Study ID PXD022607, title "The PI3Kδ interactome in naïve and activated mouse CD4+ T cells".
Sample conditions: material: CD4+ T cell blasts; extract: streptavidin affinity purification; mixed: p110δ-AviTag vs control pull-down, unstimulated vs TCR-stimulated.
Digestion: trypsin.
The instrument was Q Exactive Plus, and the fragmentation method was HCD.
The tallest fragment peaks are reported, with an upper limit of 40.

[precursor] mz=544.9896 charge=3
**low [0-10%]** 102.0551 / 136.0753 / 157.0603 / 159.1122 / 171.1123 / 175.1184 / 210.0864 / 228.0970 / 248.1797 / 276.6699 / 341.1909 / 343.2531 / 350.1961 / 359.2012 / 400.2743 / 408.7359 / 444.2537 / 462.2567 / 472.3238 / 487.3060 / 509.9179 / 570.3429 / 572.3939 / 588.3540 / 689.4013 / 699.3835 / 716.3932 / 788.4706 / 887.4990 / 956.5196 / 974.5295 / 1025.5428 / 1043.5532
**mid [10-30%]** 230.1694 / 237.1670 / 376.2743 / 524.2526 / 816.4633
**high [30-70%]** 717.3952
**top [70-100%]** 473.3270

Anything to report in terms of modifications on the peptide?
Yes. To be listed: a TMT 6/10/11-plex tag on the N-terminus and a TMT 6/10/11-plex tag on K12.

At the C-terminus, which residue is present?
Lysine (K)

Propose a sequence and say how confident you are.
[TMT6plex]-LGSTEVASSVPK[TMT6plex] (confident)

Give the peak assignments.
{"376.2743": "y1", "473.3270": "y2", "237.1670": "y2++", "572.3939": "y3", "343.2531": "b1", "400.2743": "b2", "487.3060": "b3", "588.3540": "b4", "717.3952": "b5", "816.4633": "b6", "887.4990": "b7", "974.5295": "b8", "570.3429": "b4-H2O", "699.3835": "b5-H2O", "956.5196": "b8-H2O", "1043.5532": "b9-H2O", "689.4013": "a5", "788.4706": "a6", "171.1123": "int(VA)", "102.0551": "Imm-E", "230.1694": "whole tag"}

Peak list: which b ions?
b1, b2, b3, b4, b5, b6, b7 and b8.

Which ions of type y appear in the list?
y1, y2 and y3.

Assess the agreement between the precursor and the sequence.
Calculated m/z: 544.9906; error: -1.8 ppm.

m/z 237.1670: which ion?
m/z 237.1670 is labelled y2++, which refers to the last 2 residues (PK), charge 2+.